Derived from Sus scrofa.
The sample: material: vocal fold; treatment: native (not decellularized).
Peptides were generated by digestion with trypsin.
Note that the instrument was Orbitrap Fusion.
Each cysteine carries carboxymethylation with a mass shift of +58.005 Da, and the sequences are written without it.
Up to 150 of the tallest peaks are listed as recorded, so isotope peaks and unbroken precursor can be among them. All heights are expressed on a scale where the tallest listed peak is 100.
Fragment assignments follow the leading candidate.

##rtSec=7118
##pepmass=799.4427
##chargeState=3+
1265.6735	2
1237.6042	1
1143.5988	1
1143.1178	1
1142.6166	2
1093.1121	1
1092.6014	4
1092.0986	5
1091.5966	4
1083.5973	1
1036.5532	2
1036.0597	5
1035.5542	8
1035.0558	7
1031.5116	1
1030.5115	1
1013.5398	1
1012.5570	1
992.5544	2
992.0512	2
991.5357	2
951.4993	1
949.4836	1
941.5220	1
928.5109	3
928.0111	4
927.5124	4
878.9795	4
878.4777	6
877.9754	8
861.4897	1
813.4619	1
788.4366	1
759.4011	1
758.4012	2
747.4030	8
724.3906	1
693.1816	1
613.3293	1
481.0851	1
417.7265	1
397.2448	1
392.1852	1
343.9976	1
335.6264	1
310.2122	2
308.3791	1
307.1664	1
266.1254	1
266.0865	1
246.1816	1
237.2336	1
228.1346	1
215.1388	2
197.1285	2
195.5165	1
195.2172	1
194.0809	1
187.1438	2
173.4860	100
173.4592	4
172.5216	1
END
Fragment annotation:
- y2, 246.1816
- y7, 758.4012
- y10, 1030.5115
- y11, 1143.5988
- y17^2+, 877.9754
- y18^2+, 927.5124
- y19^2+, 991.5357
- y20^2+, 1035.0558
- y21^2+, 1091.5966
- b2, 215.1388
- b2-H2O, 197.1285
- b3-H2O, 310.2122
- b4-H2O, 397.2448
- a2, 187.1438
- y7 iso1, 759.4011
- y17^2+ iso1, 878.4777
- y17^2+ iso2, 878.9795
- y18^2+ iso1, 928.0111
- y18^2+ iso2, 928.5109
- y10 iso1, 1031.5116
- y20^2+ iso1, 1035.5542
- y20^2+ iso2, 1036.0597
- y20^2+ iso3, 1036.5532
- y21^2+ iso1, 1092.0986
- y21^2+ iso2, 1092.6014
- y21^2+ iso3, 1093.1121
Matches: {"ITLSQVGDVLRALGTNPTNAEVK": "90%"}
Modified residues: none
Formula: C103H178N30O35
Precursor error: -0.3 ppm
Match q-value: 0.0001
Observed mass: 2395.306 Da
Order not shown by the fragments: I1-T2, G7-A12, G14-N16, P17-E21, V22-K23